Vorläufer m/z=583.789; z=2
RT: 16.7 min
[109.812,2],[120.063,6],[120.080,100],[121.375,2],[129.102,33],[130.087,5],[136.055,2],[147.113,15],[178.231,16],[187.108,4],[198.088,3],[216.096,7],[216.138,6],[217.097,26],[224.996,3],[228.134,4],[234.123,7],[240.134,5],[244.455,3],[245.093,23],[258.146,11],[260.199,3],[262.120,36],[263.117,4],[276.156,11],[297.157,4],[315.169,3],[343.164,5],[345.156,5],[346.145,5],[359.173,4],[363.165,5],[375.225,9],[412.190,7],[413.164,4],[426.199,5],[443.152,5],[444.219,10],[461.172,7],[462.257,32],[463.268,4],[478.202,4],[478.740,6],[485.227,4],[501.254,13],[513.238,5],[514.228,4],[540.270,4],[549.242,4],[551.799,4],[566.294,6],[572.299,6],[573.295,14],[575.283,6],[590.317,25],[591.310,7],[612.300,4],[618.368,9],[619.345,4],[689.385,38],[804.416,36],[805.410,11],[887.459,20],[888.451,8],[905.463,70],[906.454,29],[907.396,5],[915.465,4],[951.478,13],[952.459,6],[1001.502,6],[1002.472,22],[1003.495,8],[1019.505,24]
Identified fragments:
* 120.08 = immonium F
* 129.10 = y1-H2O
* 130.09 = y1-NH3
* 147.11 = y1
* 187.11 = SV internal
* 228.13 = VQ internal
* 234.12 = a2
* 245.09 = b2-NH3
* 258.15 = y2-H2O
* 262.12 = b2
* 276.16 = y2
* 297.16 = VQS-H2O internal
* 315.17 = VQS internal
* 343.16 = DVQ internal
* 345.16 = b3-H2O
* 346.15 = b3-NH3
* 363.17 = b3
* 375.23 = y3
* 461.17 = b4-NH3
* 462.26 = y4
* 501.25 = y9-H2O++
* 573.30 = y5-NH3
* 575.28 = precursor-NH3++
* 590.32 = y5
* 689.39 = y6
* 804.42 = y7
* 887.46 = y8-H2O
* 905.46 = y8
* 1001.50 = y9-H2O
* 1019.51 = y9
Call: FNTDVQSVEK (confidence 99%)
Elemental formula: C50H79N13O19
Calculated monoisotopic mass: 1165.5615 Da
Matched intensity: 66%
Protein: Glutathione reductase (GR, M1RGU0)
Location: 305-314
Precursor neutral mass: 1165.563 Da

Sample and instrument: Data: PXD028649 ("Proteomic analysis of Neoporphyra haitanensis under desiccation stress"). Sample species: Pyropia haitanensis. The sample: material: thalli; treatment: desiccation to 5% relative water content. The protease used was trypsin. The instrument was Orbitrap Fusion Lumos, and the fragmentation method was HCD.